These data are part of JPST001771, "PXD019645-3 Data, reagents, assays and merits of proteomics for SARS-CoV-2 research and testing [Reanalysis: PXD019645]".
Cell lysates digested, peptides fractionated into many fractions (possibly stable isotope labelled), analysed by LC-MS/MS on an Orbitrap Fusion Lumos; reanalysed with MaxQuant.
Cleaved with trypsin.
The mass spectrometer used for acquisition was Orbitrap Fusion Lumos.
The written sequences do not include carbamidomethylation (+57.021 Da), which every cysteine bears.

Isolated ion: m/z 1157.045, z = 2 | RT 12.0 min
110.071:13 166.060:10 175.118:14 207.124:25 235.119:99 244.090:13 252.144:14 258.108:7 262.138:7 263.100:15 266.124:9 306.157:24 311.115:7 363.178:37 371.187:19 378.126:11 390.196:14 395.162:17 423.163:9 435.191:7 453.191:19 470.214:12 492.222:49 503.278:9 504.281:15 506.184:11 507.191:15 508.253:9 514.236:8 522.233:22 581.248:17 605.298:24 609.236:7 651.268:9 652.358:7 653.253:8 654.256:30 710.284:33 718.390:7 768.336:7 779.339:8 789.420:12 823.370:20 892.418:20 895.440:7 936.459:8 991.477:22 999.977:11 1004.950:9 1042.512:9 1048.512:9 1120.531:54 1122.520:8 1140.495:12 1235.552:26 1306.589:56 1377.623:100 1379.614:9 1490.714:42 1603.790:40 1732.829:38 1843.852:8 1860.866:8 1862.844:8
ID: SMPHQEILAADEVLQESEMR (prob. 99%)
Theoretical neutral mass: 2312.0777 Da; Intensity explained: 69%; Backbone bonds with an ion: 15 of 19; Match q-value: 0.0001; Measured neutral mass: 2312.075 Da
Annotation:
  110.071 H immonium
  175.118 y1
  207.124 int PH-28
  235.119 int PH
  258.108 int QE
  266.124 int HQ
  306.157 y2
  363.178 int PHQ
  453.191 b4
  492.222 int PHQE
  522.233 y4
  581.248 b5
  605.298 int PHQEI
  651.268 y5
  710.284 b6
  779.339 y6
  823.370 b7
  892.418 y7
  936.459 b8
  991.477 y8
  1120.531 y9
  1235.552 y10
  1306.589 y11
  1377.623 y12
  1490.714 y13
  1603.790 y14
  1732.829 y15
  1843.852 y16-17
  1860.866 y16